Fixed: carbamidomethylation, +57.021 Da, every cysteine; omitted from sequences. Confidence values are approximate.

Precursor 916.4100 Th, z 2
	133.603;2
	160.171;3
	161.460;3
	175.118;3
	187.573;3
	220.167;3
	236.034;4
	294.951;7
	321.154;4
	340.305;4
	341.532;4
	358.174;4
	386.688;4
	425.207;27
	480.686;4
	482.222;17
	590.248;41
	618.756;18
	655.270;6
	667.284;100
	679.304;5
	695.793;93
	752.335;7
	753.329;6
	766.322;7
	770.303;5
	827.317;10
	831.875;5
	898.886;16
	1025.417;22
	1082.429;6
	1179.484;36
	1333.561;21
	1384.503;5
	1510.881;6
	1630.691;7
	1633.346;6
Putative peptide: QEALGPGPGPTGDDDYSR
Chance of being right: 0.99
Monoisotopic mass: 1830.8020 Da
Mass error: +1.9 ppm
Intensity explained: 79%
Order not fixed by the main ion series: Q1-A3, P10-T11, Y16-S17
Interpreted peaks:
	133.603;2 none
	160.171;3 none
	161.460;3 none
	175.118;3 y1
	187.573;3 none
	220.167;3 none
	236.034;4 none
	294.951;7 none
	321.154;4 none
	340.305;4 none
	341.532;4 none
	358.174;4 none
	386.688;4 none
	425.207;27 y3
	480.686;4 none
	482.222;17 b5-NH3
	590.248;41 y11²⁺
	618.756;18 y12²⁺
	655.270;6 y5
	667.284;100 y13²⁺
	679.304;5 none
	695.793;93 y14²⁺
	752.335;7 y15²⁺
	753.329;6 none
	766.322;7 none
	770.303;5 y6
	827.317;10 y7
	831.875;5 none
	898.886;16 none
	1025.417;22 y9
	1082.429;6 y10
	1179.484;36 y11
	1333.561;21 y13
	1384.503;5 none
	1510.881;6 none
	1630.691;7 none
	1633.346;6 none

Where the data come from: Source organism: Homo sapiens. Fragmentation: HCD.